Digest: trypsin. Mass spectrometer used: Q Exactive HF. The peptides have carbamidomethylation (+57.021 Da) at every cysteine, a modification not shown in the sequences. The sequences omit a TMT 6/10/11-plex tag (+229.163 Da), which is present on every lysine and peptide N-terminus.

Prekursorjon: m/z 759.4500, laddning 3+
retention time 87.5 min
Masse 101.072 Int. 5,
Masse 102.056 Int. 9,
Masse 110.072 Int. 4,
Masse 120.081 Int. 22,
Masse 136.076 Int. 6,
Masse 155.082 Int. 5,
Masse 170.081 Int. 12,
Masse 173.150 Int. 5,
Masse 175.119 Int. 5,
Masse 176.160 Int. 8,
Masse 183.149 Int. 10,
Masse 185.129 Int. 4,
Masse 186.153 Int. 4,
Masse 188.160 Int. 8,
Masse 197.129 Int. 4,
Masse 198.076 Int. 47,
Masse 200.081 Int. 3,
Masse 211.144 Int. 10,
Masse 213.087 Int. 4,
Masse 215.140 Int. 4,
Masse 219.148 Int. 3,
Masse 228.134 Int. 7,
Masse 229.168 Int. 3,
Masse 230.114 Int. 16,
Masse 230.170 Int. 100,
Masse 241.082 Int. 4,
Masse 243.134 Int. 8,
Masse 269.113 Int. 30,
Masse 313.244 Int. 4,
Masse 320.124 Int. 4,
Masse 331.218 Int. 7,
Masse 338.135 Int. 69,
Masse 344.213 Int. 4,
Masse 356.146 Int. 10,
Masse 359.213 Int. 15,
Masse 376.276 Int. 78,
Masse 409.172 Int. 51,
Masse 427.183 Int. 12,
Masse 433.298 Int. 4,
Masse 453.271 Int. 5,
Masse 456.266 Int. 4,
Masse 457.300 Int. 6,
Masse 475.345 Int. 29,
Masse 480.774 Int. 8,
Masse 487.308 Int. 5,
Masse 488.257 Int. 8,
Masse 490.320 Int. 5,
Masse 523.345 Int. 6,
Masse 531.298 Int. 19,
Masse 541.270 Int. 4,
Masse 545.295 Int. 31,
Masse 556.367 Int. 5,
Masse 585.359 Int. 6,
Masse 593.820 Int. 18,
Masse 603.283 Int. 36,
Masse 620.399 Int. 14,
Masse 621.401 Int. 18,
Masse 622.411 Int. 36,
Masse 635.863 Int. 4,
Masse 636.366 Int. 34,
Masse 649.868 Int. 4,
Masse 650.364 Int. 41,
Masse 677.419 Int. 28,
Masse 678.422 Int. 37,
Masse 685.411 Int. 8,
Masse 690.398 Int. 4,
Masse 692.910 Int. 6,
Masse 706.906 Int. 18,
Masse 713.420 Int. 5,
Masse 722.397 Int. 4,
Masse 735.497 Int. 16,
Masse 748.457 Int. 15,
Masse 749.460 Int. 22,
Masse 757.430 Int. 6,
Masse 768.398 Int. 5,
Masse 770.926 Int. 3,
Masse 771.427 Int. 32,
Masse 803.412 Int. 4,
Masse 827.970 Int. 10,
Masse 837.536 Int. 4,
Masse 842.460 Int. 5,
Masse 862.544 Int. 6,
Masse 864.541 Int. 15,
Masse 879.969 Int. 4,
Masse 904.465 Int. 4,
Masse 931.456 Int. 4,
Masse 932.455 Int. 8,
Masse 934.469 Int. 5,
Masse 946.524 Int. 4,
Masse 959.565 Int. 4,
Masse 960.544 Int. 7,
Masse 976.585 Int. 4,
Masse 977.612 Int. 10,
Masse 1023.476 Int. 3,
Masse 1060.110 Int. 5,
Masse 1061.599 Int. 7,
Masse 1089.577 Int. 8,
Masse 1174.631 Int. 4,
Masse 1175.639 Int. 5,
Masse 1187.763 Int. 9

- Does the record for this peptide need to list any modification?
  None.

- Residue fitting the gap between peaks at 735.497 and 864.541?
  Peak-to-peak difference 129.044; matches glutamate (E), residue mass 129.043.

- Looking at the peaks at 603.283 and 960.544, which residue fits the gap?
  The peaks are 357.261 apart, matching lysine (K) with a TMT 6/10/11-plex tag with residue mass 357.258.

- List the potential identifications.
  - EEDKEPLIELFVK (prob. 99%)

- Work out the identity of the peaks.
  102.056 (immonium E); 120.081 (immonium F); 230.170 (cleaved tag); 331.218 (a(1)+); 359.213 (b(1)+); 376.276 (y(1)+); 453.271 (int(EPLI)); 475.345 (y(2)+); 480.774 (b(4)++); 488.257 (b(2)+); 545.295 (b(5)++); 593.820 (b(6)++); 603.283 (b(3)+); 622.411 (y(3)+); 650.364 (b(7)++); 706.906 (b(8)++); 713.420 (int(PLIELF)); 735.497 (y(4)+); 771.427 (b(9)++); 827.970 (b(10)++); 837.536 (y(10)++); 864.541 (y(5)+); 959.565 (y(12)++); 960.544 (b(4)+); 1089.577 (b(5)+); 1187.763 (y(8)+)

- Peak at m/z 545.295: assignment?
  The ion at m/z 545.295 is b(5)++, corresponding to the first 5 residues (EEDKE), charge 2+.

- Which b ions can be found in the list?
  b1, b2, b3, b4, b5, b6, b7, b8, b9 and b10.

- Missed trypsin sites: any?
  1 in total, after K4.